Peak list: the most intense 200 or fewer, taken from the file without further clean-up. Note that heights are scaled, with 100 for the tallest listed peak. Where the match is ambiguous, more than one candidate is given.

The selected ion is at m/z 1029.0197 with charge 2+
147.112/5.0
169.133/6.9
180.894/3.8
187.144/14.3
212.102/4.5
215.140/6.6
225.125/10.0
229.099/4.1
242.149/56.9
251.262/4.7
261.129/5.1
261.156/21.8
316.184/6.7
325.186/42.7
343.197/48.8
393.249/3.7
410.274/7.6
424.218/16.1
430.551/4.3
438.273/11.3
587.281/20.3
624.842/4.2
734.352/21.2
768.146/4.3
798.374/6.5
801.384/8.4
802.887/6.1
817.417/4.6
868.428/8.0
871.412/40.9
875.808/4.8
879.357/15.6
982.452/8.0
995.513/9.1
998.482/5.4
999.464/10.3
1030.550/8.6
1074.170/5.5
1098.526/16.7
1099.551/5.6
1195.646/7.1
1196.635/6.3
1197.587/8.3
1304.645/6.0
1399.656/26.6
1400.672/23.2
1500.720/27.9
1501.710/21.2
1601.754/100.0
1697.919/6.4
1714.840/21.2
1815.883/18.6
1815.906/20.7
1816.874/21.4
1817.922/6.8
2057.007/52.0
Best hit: LQTITTSDVVQHFYYNK
Probability: 99%
Mods: none; Bonds covered: 14 of 16; Source protein: YD repeat-containing protein (SAMN05444388_101773, A0A1M6Q5X7); Position in protein: 55-71; Species: Flavobacterium johnsoniae; Precursor neutral mass: 2056.025 Da
Assignments:
- 147.11: y1
- 261.16: y2
- 424.22: y3
- 587.28: y4
- 734.35: y5
- 871.41: y6
- 999.46: y7
- 1098.53: y8
- 1197.59: y9
- 1399.66: y11
- 1500.72: y12
- 1601.75: y13
- 801.38: y13^2
- 1714.84: y14
- 1815.88: y15
- 242.15: b2
- 343.20: b3
- 817.42: b14^2
- 982.45: y7-NH3
- 225.13: b2-NH3
- 325.19: b3-H2O
- 438.27: b4-H2O
- 187.14: TI-CO internal
- 215.14: TI internal
- 316.18: TIT internal
- 1816.87: y15+i

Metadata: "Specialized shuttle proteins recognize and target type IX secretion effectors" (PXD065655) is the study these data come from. This sample is of Flavobacterium johnsoniae origin. Cells cross-linked with DSSO, lysed in DDM, anti-GFP agarose pull-down, short SDS-PAGE stacking, in-gel trypsin digest; nanoLC C18 50 cm, Q Exactive Plus, data-dependent top-10 HCD, label-free quantification. Experimental condition: strain: CJ1827 (streptomycin-resistant derivative of ATCC 17061); material: cell lysate; medium: Casitone Yeast Extract (CYE); extract: anti-GFP co-immunoprecipitation after DSSO cross-linking. Enzyme used for proteolysis: trypsin. MS instrument: Q Exactive Plus. Where isotope peaks gave a fragment's charge, it was converted to its singly charged m/z.